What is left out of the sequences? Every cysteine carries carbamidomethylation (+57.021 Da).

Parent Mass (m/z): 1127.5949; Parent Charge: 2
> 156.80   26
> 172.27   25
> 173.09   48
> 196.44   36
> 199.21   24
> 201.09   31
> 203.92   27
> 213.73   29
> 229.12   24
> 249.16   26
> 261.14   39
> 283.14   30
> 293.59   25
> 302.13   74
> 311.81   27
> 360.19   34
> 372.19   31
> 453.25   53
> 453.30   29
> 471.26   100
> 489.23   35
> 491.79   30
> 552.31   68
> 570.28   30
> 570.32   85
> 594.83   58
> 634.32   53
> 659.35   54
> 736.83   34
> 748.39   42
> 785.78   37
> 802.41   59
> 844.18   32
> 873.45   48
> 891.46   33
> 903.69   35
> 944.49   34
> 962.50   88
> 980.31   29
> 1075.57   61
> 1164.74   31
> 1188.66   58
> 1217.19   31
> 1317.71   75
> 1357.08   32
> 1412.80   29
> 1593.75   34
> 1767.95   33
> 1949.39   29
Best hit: VGATAAVYSAAILEYLTAEVLE
Estimated probability: 90%
Other candidates: nothing close
PTMs: none | Monoisotopic mass: 2253.1780 Da | Explained intensity: 43% | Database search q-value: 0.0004 | Source protein: Histone H2A (H2AZ2, A0A671X9T4) | Position in protein: 47-68 | Taxon: Sparus aurata | Specificity: one end was not made by the enzyme | Order taken from the database: V1-A6, Y8-A10, Y15-V20, L21-E22
Ions assigned:
mz,ion
471.26,b6
962.50,b11
570.32,b7
1317.71,b14
302.13,int(TAE)
552.31,b7-H2O
1075.57,b12
802.41,b9-H2O
1188.66,b13
453.25,b6-H2O
873.45,b10-H2O
261.14,y2
944.49,b11-H2O
891.46,b10

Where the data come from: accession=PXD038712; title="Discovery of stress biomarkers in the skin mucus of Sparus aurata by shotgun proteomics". Sample organism: Sparus aurata. Sample details: material: skin mucus; treatment: hypoxia. Peptides were produced with trypsin as the protease. The instrument used was Q Exactive.